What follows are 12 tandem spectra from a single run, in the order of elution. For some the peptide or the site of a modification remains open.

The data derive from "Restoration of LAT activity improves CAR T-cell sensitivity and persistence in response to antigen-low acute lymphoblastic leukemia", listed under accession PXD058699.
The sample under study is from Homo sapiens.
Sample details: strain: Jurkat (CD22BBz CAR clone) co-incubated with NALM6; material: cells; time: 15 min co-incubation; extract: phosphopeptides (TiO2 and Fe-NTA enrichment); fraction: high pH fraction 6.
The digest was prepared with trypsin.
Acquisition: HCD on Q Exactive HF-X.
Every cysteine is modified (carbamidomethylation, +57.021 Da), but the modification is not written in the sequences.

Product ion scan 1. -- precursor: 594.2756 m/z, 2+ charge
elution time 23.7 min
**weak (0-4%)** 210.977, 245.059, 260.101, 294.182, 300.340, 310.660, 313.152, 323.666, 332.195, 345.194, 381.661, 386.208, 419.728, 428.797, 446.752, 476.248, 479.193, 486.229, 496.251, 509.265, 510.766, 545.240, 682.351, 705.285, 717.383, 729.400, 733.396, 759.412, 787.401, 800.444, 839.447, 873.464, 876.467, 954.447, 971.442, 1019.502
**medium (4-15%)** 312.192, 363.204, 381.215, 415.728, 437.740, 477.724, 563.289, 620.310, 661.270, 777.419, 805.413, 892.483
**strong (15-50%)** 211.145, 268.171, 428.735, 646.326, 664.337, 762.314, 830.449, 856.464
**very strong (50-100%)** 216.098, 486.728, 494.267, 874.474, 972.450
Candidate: SQPLTS[Phospho]PESR[Label:13C(6)]
Confidence: 99%
Modified residues: phosphorylation on S6 and a heavy SILAC label on R10
Calculated mass: 1186.5327 Da
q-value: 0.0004
Source protein: Utrophin (UTRN, P46939)
Protein positions: 1400-1409
Observed mass: 1186.537 Da
Fragment annotation:
211.15 → internal PL
216.10 → b2+
268.17 → y2+
294.18 → internal PLT-H2O
312.19 → internal PLT
313.15 → b3+
381.66 → y6++
437.74 → y8-H3PO4++
477.72 → y8-H2O++
479.19 → internal PLTS[Phospho]
486.73 → y8++
494.27 → y4+
563.29 → y5-H3PO4+
661.27 → y5+
664.34 → y6-H3PO4+
705.29 → internal PLTS[Phospho]PE
762.31 → y6+
777.42 → y7-H3PO4+
874.47 → y8-H3PO4+
954.45 → y8-H2O+
972.45 → y8+

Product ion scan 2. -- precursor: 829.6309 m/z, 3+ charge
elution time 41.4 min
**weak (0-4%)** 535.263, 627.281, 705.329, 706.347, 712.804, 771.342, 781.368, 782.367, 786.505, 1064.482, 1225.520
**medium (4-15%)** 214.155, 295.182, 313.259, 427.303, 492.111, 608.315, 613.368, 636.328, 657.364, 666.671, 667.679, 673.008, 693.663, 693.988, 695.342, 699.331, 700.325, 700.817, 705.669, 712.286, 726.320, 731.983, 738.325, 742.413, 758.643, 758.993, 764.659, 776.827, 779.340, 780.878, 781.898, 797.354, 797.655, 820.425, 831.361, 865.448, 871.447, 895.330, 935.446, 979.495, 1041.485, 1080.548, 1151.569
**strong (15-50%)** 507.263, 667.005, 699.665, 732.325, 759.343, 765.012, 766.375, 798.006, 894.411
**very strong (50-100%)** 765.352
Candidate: QIDS[Phospho]S[Phospho]EEDDDEEDYDNDK[Label:2H(4)]R[Label:13C(6)]
Confidence: 75%
Observed mass: 2485.871 Da
Fragment annotation:
214.16 → a2+
313.26 → y2+
657.36 → y5+
712.29 → y11++
820.43 → y6+
935.45 → y7+
1064.48 → y8+

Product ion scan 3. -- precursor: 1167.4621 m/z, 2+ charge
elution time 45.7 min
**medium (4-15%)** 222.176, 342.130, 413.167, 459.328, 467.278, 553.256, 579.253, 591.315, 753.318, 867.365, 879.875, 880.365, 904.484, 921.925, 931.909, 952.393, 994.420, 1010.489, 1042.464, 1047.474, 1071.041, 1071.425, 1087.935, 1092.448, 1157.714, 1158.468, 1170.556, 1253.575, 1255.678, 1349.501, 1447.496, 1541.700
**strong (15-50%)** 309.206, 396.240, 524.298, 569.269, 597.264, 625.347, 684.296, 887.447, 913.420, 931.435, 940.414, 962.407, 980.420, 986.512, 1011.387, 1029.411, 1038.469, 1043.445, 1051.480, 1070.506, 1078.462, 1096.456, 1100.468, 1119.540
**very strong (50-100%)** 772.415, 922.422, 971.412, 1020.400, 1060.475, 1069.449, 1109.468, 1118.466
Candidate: TEGTAHSS[Phospho]NTS[Phospho]DVDFTGASSAK[Label:2H(4)]
Confidence: 65%
Not ruled out: TEGTAHSS[Phospho]NT[Phospho]SDVDFTGASSAK[Label:2H(4)] (confidence 15%); TEGTAHSSNT[Phospho]S[Phospho]DVDFTGASSAK[Label:2H(4)] (confidence 15%)
The doubt is over which residue is modified.
Source protein: Metal-response element-binding transcription factor 2 (MTF2, Q9Y483)
Protein positions: 442-463
Observed mass: 2332.910 Da
Fragment annotation (best match):
222.18 → y2+
309.21 → y3+
396.24 → y4+
467.28 → y5+
524.30 → y6+
569.27 → a6+
579.25 → b6-H2O+
597.26 → b6+
625.35 → y7+
684.30 → b7+
753.32 → b8-H3PO4+
772.42 → y8+
867.37 → b9-H3PO4+
887.45 → y9+
986.51 → y10+
1118.47 → parent-H3PO4++
1158.47 → parent-H2O++
1170.56 → y12-H3PO4+
1349.50 → b13-H3PO4+

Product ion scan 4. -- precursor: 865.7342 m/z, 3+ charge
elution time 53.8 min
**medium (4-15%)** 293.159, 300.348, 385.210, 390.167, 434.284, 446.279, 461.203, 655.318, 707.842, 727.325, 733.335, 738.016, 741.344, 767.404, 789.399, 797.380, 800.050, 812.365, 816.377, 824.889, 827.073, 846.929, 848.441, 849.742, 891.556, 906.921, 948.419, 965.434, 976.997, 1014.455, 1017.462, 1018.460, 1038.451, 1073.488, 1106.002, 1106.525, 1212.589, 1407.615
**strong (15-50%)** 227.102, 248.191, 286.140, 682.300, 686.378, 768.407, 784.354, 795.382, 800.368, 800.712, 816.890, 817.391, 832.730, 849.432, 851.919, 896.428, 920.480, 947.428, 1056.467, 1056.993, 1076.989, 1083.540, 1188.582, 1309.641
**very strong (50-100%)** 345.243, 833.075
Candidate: VGEVCHITCK[Label:2H(4)]PEYAYGSAGS[Phospho]PPK[Label:2H(4)]
Confidence: 85%
Not ruled out: VGEVCHITCK[Label:2H(4)]PEYAYGS[Phospho]AGSPPK[Label:2H(4)] (confidence 15%)
The doubt is over which residue is modified.
Modified residues: a SILAC label on K10, phosphorylation on S20 and a SILAC label on K23
Calculated mass: 2594.1786 Da
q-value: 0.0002
Source protein: Peptidyl-prolyl cis-trans isomerase FKBP4 (FKBP4, Q02790)
Protein positions: 99-121
Observed mass: 2594.181 Da
Fragment annotation (best match):
227.10 → internal PE
248.19 → y2+
286.14 → b3+
293.16 → internal CK[Label:2H(4)]
345.24 → y3+
385.21 → b4+
390.17 → internal PEY
461.20 → internal PEYA
655.32 → y13-H3PO4++
682.30 → b6+
686.38 → y8-H3PO4+
707.84 → b12++
727.33 → y7+
784.35 → y8+
795.38 → b7+
816.38 → b14-NH3++
824.89 → b14++
833.08 → parent-H3PO4+++
849.43 → y9-H3PO4+
851.92 → y16-H3PO4++
896.43 → b8+
920.48 → y10-H3PO4+
947.43 → y9+
977.00 → y18-H3PO4++
1017.46 → y18-NH3++
1018.46 → y10+
1038.45 → b9-H2O+
1056.47 → b9+
1076.99 → b20-H3PO4++
1083.54 → y11-H3PO4+
1106.00 → y19++
1188.58 → b10+
1212.59 → y12-H3PO4+
1309.64 → y13-H3PO4+
1407.62 → y13+

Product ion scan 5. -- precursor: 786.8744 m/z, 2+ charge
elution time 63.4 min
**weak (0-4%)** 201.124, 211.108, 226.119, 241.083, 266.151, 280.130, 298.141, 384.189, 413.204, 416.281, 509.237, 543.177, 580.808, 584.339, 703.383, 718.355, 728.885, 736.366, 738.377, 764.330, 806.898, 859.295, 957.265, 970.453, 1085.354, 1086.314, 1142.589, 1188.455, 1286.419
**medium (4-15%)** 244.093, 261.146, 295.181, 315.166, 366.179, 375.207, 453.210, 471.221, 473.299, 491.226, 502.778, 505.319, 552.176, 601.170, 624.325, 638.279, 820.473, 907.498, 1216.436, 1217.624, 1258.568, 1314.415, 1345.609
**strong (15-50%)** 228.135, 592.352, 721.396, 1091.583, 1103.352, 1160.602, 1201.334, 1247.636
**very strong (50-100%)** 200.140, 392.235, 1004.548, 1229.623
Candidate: NISS[Phospho]SPSVESLPGGR[Label:13C(6)]
Confidence: 98%
Modified residues: phosphorylation on S4 and a heavy SILAC label on R15
Calculated mass: 1571.7288 Da
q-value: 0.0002
Source protein: TBC1 domain family member 5 (TBC1D5, Q92609)
Protein positions: 535-549
Observed mass: 1571.734 Da
Fragment annotation:
200.14 → a2+
201.12 → internal IS
211.11 → b2-NH3+
228.14 → b2+
295.18 → y3+
298.14 → b3-NH3+
315.17 → b3+
375.21 → y4-NH3+
384.19 → b4-H3PO4+
392.24 → y4+
413.20 → internal PSVE
471.22 → b5-H3PO4+
502.78 → y10++
505.32 → y5+
552.18 → b5-NH3+
580.81 → y12-H3PO4++
592.35 → y6+
624.33 → y13-H3PO4++
703.38 → y7-H2O+
721.40 → y7+
820.47 → y8+
907.50 → y9+
970.45 → b10-H3PO4+
1004.55 → y10+
1091.58 → y11+
1160.60 → y12-H3PO4+
1247.64 → y13-H3PO4+
1258.57 → y12+
1345.61 → y13+

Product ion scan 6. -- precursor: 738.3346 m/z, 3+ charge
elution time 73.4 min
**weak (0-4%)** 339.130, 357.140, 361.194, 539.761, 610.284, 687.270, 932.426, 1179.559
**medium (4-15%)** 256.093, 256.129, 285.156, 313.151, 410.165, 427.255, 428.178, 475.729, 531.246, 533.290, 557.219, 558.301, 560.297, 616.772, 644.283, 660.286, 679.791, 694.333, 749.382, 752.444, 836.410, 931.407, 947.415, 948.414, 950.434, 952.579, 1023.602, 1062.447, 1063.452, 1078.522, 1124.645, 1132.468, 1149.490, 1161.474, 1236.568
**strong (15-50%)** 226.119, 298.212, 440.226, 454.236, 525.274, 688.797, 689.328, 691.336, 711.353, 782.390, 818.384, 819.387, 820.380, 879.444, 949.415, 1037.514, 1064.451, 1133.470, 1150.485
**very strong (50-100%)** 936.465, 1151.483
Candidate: K[Label:2H(4)]DDGIS[Phospho]FSNQTGPAWAGSER[Label:13C(6)]
Confidence: 55%
Not ruled out: K[Label:2H(4)]DDGISFS[Phospho]NQTGPAWAGSER[Label:13C(6)] (confidence 45%)
The doubt is over which residue is modified.
Source protein: Eukaryotic translation initiation factor 2 subunit 2 (EIF2S2, P20042)
Protein positions: 153-172
Observed mass: 2211.982 Da
Fragment annotation (best match):
226.12 → internal GPA
256.13 → internal TGP
440.23 → y8++
454.24 → y4+
475.73 → b9-H3PO4++
525.27 → y5+
533.29 → b5+
539.76 → b10-H3PO4++
694.33 → y6-NH3+
711.35 → y6+
749.38 → b7-H3PO4+
782.39 → y7+
836.41 → b8-H3PO4+
879.44 → y8+
936.47 → y9+
1037.51 → y10+
1078.52 → b10-H3PO4+
1179.56 → b11-H3PO4+

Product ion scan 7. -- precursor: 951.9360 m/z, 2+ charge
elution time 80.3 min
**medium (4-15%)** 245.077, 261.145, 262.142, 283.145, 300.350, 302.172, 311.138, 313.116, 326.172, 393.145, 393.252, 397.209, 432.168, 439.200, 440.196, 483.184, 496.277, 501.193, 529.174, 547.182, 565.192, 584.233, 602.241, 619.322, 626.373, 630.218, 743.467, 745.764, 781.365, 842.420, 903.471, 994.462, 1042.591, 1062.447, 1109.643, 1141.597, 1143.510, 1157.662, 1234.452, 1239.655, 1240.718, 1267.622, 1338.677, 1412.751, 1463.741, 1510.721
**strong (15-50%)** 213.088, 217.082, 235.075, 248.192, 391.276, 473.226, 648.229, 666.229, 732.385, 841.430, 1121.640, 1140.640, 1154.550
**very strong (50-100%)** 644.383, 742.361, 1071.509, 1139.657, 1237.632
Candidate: SM[Oxidation]GTGDTPGLEVPSS[Phospho]PLR[Label:13C(6)]
Confidence: 80%
Not ruled out: SM[Oxidation]GTGDTPGLEVPS[Phospho]SPLR[Label:13C(6)] (confidence 10%)
The doubt is over which residue is modified.
Source protein: Zinc finger C3HC-type protein 1 (ZC3HC1, Q86WB0)
Protein positions: 381-398
Observed mass: 1901.857 Da
Fragment annotation (best match):
217.08 → internal DT
235.08 → b2+
326.17 → internal EVP
391.28 → y3+
393.15 → b4+
397.21 → internal PGLE
496.28 → internal PGLEV
501.19 → b6-CH4SO+
547.18 → b6-H2O+
565.19 → b6+
602.24 → b7-CH4SO+
619.32 → y11++
644.38 → y6-H3PO4+
648.23 → b7-H2O+
742.36 → y6+
841.43 → y7+
1062.45 → b11+
1139.66 → y11-H3PO4+
1143.51 → b12-H2O+
1237.63 → y11+
1338.68 → y12+
1412.75 → y14-H3PO4+
1510.72 → y14+

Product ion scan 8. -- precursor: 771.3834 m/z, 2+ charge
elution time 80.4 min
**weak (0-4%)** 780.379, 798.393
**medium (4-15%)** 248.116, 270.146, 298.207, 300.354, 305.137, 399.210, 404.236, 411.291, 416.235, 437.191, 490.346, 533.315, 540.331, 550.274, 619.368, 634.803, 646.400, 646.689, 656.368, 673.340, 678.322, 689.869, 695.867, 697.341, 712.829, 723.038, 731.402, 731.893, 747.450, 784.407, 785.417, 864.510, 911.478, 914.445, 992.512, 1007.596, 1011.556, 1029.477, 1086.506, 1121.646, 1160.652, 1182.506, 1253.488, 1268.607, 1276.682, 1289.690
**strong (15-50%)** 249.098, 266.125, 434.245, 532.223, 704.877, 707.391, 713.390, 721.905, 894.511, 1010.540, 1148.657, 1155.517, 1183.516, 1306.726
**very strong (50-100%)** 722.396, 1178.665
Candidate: HQGNLFTLVPSS[Phospho]R[Label:13C(6)]
Confidence: 55%
Not ruled out: HQGNLFTLVPS[Phospho]SR[Label:13C(6)] (confidence 40%)
The doubt is over which residue is modified.
Source protein: Mitogen-activated protein kinase kinase kinase 3 (MAP3K3, Q99759)
Protein positions: 301-313
Observed mass: 1540.752 Da
Fragment annotation (best match):
248.12 → b2-H2O+
249.10 → b2-NH3+
266.13 → b2+
305.14 → b3-H2O+
434.25 → y4-H3PO4+
437.19 → b4+
532.22 → y4+
533.32 → y5-H3PO4+
550.27 → b5+
646.40 → y6-H3PO4+
697.34 → b6+
722.40 → parent-H3PO4++
747.45 → y7-H3PO4+
780.38 → b7-H2O+
798.39 → b7+
894.51 → y8-H3PO4+
911.48 → b8+
1007.60 → y9-H3PO4+
1010.54 → b9+
1121.65 → y10-H3PO4+
1178.67 → y11-H3PO4+
1306.73 → y12-H3PO4+

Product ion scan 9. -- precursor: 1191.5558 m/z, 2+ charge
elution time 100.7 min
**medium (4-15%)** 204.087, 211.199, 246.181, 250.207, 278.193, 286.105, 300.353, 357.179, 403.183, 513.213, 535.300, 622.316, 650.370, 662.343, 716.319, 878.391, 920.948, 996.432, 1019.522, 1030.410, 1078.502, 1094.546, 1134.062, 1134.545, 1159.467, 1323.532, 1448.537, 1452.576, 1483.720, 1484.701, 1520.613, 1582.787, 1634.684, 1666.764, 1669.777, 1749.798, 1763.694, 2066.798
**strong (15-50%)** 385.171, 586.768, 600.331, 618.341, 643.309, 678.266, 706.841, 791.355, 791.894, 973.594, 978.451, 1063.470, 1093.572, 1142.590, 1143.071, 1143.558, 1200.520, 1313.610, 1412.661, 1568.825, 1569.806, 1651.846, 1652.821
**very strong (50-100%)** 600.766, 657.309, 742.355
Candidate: TDSVK[Label:2H(4)]T[Phospho]PES[Phospho]EGNPLLEQLEK[Label:2H(4)]
Confidence: 75%
Observed mass: 2381.097 Da
Fragment annotation:
286.11 → b3-H2O+
385.17 → b4-H2O+
403.18 → b4+
535.30 → b5+
618.34 → b6-H3PO4+
650.37 → y5+
716.32 → b6+
973.59 → y8+
1568.83 → y14-H3PO4+
1666.76 → y14+
1749.80 → y15-H3PO4+

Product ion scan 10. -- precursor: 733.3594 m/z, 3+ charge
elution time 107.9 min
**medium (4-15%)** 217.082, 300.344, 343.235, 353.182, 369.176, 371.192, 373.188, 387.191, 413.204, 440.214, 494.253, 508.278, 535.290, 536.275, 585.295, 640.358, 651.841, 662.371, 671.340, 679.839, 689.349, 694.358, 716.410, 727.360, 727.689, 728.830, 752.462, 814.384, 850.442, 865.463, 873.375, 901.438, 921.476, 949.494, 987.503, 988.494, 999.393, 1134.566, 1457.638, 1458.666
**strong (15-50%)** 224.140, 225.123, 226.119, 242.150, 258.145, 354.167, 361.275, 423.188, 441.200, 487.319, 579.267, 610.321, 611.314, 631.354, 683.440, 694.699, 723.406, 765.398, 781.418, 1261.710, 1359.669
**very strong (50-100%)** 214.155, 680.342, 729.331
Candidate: QLESIGIPQFHS[Phospho]PVGS[Phospho]PLK[Label:2H(4)]
Confidence: 99%
Modified residues: phosphorylation on S12, phosphorylation on S16 and a SILAC label on K19
Calculated mass: 2197.0523 Da
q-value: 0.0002
Source protein: Mitogen-activated protein kinase 6 (MAPK6, Q16659)
Protein positions: 673-691
Observed mass: 2197.056 Da
Fragment annotation:
214.16 → a2+
217.08 → internal ES
224.14 → b2-H2O+
225.12 → b2-NH3+
226.12 → internal PQ
242.15 → b2+
258.15 → internal SIG
353.18 → b3-H2O+
354.17 → b3-NH3+
361.28 → y3+
371.19 → b3+
373.19 → internal PQF
387.19 → internal ESIG
440.21 → b4-H2O+
441.20 → b4-NH3+
487.32 → y5-H3PO4+
494.25 → y9-H3PO4++
585.30 → y5+
610.32 → b6-H2O+
680.34 → y12-H3PO4++
683.44 → y7-H3PO4+
723.41 → b7-H2O+
727.36 → parent-H2O+++
727.69 → parent-NH3+++
729.33 → y12++
765.40 → y14-H3PO4++
781.42 → y7+
814.38 → y14++
850.44 → y8-H3PO4+
949.49 → b9-NH3+
987.50 → y9-H3PO4+
1134.57 → y10-H3PO4+
1359.67 → y12-H3PO4+

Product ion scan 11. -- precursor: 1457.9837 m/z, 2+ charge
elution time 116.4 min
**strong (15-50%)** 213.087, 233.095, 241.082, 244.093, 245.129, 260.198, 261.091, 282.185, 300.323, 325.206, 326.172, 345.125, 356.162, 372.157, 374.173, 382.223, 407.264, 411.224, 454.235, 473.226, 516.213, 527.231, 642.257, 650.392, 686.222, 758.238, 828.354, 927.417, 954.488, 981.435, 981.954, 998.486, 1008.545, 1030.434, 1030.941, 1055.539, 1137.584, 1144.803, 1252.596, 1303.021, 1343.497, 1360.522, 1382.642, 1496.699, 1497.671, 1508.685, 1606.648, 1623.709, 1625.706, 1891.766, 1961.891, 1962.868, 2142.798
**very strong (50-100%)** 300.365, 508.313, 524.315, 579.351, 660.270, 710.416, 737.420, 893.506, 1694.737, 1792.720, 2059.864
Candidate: NEEDS[Phospho]EGS[Phospho]S[Phospho]DEDEDEDGVSAATFLK
Confidence: 90%
Modified residues: phosphorylation on S5, phosphorylation on S8 and phosphorylation on S9
Calculated mass: 2913.9516 Da
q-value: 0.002
Observed mass: 2913.953 Da
Fragment annotation:
244.09 → b2+
260.20 → y2+
407.26 → y3+
508.31 → y4+
579.35 → y5+
650.39 → y6+
686.22 → b6-H3PO4+
737.42 → y7+
893.51 → y9+
1008.55 → y10+
1137.58 → y11+
1252.60 → y12+
1496.70 → y14+
1625.71 → y15+

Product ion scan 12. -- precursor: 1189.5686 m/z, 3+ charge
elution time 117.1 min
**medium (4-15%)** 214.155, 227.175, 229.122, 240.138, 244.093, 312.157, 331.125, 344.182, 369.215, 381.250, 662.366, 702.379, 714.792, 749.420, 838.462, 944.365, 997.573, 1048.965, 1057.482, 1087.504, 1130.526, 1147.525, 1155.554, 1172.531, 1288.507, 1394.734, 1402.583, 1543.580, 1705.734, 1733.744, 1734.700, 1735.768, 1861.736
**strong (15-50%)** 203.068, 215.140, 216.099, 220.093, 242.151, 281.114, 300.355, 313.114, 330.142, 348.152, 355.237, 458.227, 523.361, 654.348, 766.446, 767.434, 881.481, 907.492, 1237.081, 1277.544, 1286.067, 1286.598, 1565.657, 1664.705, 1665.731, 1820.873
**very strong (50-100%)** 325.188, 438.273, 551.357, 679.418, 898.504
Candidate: TLENPVLAS[Phospho]PPK[Label:2H(4)]EDEDGASEENYVPVQLLQSN
Confidence: 70%
Not ruled out: TLENPVLASPPK[Label:2H(4)]EDEDGAS[Phospho]EENYVPVQLLQSN (confidence 15%)
The doubt is over which residue is modified.
Source protein: Transient receptor potential cation channel subfamily V member 2 (TRPV2, Q9Y5S1)
Protein positions: 733-764
Observed mass: 3565.684 Da
Fragment annotation (best match):
203.07 → y2-NH3+
215.14 → b2+
216.10 → internal GAS
220.09 → y2+
244.09 → internal DGA
325.19 → internal PVQ
330.14 → y3-H2O+
331.13 → y3-NH3+
344.18 → b3+
348.15 → y3+
355.24 → internal QLL
381.25 → internal PVLA
438.27 → internal PVQL
458.23 → b4+
551.36 → internal PVQLL
654.35 → b6+
679.42 → internal PVQLLQ
702.38 → y6+
749.42 → b7-H2O+
767.43 → b7+
838.46 → b8+
881.48 → y8-NH3+
898.50 → y8+
907.49 → b9-H3PO4+
997.57 → y9+